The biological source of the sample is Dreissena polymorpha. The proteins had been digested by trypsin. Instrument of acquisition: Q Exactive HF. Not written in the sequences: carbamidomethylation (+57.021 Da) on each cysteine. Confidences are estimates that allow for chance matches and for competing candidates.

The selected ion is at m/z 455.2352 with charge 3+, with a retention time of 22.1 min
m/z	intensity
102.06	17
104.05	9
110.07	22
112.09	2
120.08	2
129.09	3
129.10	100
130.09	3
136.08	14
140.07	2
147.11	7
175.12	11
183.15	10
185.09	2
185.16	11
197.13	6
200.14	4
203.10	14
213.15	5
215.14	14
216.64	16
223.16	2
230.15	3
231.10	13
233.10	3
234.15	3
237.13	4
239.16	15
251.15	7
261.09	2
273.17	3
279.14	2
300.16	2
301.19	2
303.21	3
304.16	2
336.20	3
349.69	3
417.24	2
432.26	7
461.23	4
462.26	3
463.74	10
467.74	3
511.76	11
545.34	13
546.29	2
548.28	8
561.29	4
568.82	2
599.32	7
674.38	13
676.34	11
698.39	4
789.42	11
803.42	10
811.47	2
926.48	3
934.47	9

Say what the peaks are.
{"147.11": "y1", "303.21": "y2", "432.26": "y3", "545.34": "y4", "273.17": "y4^2+", "674.38": "y5", "803.42": "y6", "934.47": "y7", "467.74": "y7^2+", "200.14": "b2", "301.19": "b3", "129.10": "y1-H2O", "130.09": "y1-NH3", "102.06": "imm E", "104.05": "imm M", "112.09": "imm R-NH3"}

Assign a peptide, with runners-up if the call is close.
AKTEMEELERK, probability 0.99

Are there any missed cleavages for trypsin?
2 altogether: after K2 and R10.

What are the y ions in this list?
y1, y2, y3, y4, y5, y6 and y7.

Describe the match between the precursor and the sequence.
theoretical_mz=455.2344; error=+1.8 ppm.

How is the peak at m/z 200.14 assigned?
The ion at m/z 200.14 is b2, corresponding to the first 2 residues (AK), charge 1+.